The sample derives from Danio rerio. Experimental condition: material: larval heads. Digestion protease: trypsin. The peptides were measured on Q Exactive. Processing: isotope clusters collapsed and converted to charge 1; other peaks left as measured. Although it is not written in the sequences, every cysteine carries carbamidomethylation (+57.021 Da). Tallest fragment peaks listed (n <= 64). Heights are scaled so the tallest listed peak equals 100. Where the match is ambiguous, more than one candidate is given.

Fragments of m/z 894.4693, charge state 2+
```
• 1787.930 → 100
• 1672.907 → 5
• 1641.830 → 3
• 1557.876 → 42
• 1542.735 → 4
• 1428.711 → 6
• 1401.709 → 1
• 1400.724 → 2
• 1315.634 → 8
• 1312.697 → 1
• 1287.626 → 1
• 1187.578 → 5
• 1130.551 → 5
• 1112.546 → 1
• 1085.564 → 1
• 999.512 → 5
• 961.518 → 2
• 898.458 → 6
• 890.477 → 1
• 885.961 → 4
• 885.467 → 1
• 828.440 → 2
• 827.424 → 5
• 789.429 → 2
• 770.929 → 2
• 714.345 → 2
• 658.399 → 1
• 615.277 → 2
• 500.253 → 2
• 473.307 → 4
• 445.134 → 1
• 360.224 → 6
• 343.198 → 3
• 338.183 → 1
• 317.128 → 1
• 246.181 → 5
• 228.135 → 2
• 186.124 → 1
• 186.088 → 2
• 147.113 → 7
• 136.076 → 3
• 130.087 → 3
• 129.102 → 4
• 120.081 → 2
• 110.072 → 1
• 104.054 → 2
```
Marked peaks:
| m/z | ion |
|---|---|
| 147.113 | y1 +K |
| 246.181 | y2 +V |
| 360.224 | y3 +N |
| 473.307 | y4 +L |
| 658.399 | y6 +GQ |
| 789.429 | y7 +M |
| 890.477 | y8 +T |
| 961.518 | y9 +A |
| 1557.876 | y14 |
| 1672.907 | y15 +D |
| 500.253 | b4 |
| 615.277 | b5 +D |
| 714.345 | b6 +V |
| 827.424 | b7 +L |
| 898.458 | b8 +A |
| 999.512 | b9 +T |
| 1130.551 | b10 +M |
| 1187.578 | b11 +G |
| 1315.634 | b12 +Q |
| 1428.711 | b13 +L |
| 1641.830 | b15 +NV |
| 129.102 | y1-H2O |
| 130.087 | y1-NH3 |
| 343.198 | y3-NH3 |
| 770.929 | y14-NH3^2 |
| 828.440 | y15-NH3^2 |
| 1112.546 | b10-H2O |
| 1400.724 | a13 |
| 885.467 | precursor-H2O^2 |
| 885.961 | precursor-NH3^2 |
| 1787.930 | precursor |
| 186.088 | int. GQ |
| 228.135 | int. LN |
| 317.128 | int. MGQ |
| 104.054 | immonium M |
Putative peptide: DDLRDVLATMGQLNVK
P(correct): 0.99
Modifications: none; Molecular formula: C75H130N22O26S; Monoisotopic mass: 1786.9247 Da; Intensity explained: 93%; Protein's organism: Danio rerio; Measured neutral mass: 1786.924 Da